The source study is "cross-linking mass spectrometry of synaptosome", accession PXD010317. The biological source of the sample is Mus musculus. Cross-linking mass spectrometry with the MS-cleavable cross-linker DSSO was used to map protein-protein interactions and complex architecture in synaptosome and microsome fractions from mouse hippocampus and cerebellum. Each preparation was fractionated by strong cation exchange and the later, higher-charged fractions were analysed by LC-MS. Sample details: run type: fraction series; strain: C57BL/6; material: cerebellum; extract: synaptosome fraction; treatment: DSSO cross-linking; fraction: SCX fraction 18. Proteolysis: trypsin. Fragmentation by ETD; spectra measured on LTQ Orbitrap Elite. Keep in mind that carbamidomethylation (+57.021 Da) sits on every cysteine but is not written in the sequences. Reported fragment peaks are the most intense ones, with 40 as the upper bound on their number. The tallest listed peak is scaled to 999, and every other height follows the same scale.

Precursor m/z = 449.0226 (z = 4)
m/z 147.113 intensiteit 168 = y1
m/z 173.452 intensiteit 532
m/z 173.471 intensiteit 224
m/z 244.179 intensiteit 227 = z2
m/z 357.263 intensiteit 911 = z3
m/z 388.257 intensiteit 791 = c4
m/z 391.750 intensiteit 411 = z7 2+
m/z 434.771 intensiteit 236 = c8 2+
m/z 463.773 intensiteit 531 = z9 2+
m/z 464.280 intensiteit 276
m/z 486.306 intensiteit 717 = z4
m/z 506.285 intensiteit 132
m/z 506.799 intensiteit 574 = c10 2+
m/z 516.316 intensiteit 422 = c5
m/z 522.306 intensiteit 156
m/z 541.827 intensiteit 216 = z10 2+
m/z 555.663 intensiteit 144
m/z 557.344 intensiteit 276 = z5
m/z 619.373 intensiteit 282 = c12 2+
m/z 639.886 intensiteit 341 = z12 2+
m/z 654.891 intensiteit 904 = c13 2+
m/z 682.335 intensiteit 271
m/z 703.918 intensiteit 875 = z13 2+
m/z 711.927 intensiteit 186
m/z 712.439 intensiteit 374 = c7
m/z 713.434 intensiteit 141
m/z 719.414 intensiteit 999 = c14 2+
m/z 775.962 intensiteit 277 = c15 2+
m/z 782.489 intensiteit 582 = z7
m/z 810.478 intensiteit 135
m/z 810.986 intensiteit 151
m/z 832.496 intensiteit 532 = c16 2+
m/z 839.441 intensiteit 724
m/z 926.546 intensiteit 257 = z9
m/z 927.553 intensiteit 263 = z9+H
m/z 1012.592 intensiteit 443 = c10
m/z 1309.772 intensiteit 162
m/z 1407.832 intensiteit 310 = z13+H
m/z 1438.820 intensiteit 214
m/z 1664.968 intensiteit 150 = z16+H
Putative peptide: LAVSQVPRSGKPAELLK - 0.99
Mods: none
Formula: C80H141N23O23
Intensity explained: 78%
Bond coverage: 10 of 16
Protein: Transketolase (Tkt, P40142)
Residues: 587-603
Taxon: Mus musculus
Order not fixed by the main ion series: L1-S4, V6-P7, S9-G10, K11-P12